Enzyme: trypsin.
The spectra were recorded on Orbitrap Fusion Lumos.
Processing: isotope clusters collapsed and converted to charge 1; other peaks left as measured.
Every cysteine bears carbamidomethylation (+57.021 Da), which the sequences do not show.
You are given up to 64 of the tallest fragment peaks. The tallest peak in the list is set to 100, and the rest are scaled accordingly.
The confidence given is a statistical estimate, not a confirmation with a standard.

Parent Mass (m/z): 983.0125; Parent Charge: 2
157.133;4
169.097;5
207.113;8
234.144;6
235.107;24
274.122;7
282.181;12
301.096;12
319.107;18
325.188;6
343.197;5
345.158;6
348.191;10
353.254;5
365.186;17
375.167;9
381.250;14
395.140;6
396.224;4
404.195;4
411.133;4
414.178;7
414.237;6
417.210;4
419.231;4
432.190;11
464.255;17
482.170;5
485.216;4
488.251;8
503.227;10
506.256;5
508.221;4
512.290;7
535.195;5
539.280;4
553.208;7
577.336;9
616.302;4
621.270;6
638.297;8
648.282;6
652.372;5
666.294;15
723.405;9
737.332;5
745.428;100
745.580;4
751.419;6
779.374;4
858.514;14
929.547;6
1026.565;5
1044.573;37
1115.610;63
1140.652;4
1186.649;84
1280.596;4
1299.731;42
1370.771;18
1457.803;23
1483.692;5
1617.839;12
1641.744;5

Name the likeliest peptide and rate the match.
{"YAICSALAAS[Formyl]ALPALVMSK": "90%"}

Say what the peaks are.
169.097: int(PA)
207.113: a2
234.144: y2
235.107: b2
274.122: int(IC)
282.181: int(ALP)
301.096: int(CSA-H2O)
319.107: int(CSA)
343.197: int(SALA)
345.158: int(AIC)
348.191: b3
365.186: y3
381.250: int(PALV)
432.190: int(AICS)
464.255: y4
508.221: b4
512.290: int(PALVM)
577.336: y5
638.297: a6
648.282: b6-H2O
666.294: b6
745.428: y7
779.374: b7
858.514: y8
929.547: y9
1026.565: y10-H2O
1044.573: y10
1115.610: y11
1186.649: y12
1299.731: y13
1370.771: y14
1457.803: y15
1617.839: y16

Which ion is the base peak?
m/z 745.428 = y7; the last 7 residues (PALVMSK), charge 1+.